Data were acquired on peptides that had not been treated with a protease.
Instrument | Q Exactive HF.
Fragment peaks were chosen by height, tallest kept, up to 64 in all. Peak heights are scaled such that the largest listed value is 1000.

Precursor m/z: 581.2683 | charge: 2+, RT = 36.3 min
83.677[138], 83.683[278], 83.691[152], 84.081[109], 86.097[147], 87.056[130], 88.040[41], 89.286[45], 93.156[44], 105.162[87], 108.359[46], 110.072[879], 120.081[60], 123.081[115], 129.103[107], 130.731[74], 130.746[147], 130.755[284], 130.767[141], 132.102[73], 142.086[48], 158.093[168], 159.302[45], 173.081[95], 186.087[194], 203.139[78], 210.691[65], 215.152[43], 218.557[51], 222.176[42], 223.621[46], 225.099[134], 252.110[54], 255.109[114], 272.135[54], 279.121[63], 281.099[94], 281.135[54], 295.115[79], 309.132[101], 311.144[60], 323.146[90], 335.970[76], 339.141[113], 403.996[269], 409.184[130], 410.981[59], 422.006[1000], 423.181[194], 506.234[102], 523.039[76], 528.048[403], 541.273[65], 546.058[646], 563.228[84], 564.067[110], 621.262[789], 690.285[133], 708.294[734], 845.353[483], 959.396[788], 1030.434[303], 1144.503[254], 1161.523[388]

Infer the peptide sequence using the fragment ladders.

The precursor ion at m/z 581.2683 carries charge 2+, so its neutral mass is 1160.522 Da.

y series from the C-terminal end, starting value H2O + H+ (19.018):
y1 132.102: +113.084 = L/I
y2 203.139: +71.037 = A
y? 541.273: +338.134 = an unread stretch
Interval from the last y ion to the full peptide (MH+): 620.26 = an unread stretch

Start at 1.007 (a proton) and follow the b series from the N-terminus:
b2 272.135: +271.128 = a gap that could be D + R
b4 506.234: +234.099 = a gap that could be A + Y, or F + S, or H + P
b5 621.262: +115.028 = D
b6 708.294: +87.032 = S
b7 845.353: +137.059 = H
b8 959.396: +114.043 = N
b9 1030.434: +71.038 = A
Remainder from the last b ion to MH+ minus water: 113.08 = L/I

Putting the steps together: (271.128 Da)(234.099 Da)DSHNAL. This is not a full sequence. I and L are not distinguished.

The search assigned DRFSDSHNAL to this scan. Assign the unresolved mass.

- DR: calculated 271.128, observed 271.128
- FS: calculated 234.100, observed 234.099
Whole peptide: calculated 1160.521 Da, measured 1160.522.

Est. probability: 0.99
Peak assignments: imm(H) = 110.072; b5 = 621.262; b8 = 959.396; b6 = 708.294; b7 = 845.353; prec = 1161.523; b9 = 1030.434; int NA = 186.087; b7^2+ = 423.181; int NA-28 = 158.093; imm(L/I) = 86.097; int SH = 225.099; b6-18 = 690.285; imm(N) = 87.056; b2-17 = 255.109; int SHN = 339.141; b4 = 506.234; int HNA = 323.146; y2 = 203.139; y1 = 132.102; y5 = 541.273; imm(F) = 120.081; int HN = 252.110; b2 = 272.135; a1 = 88.040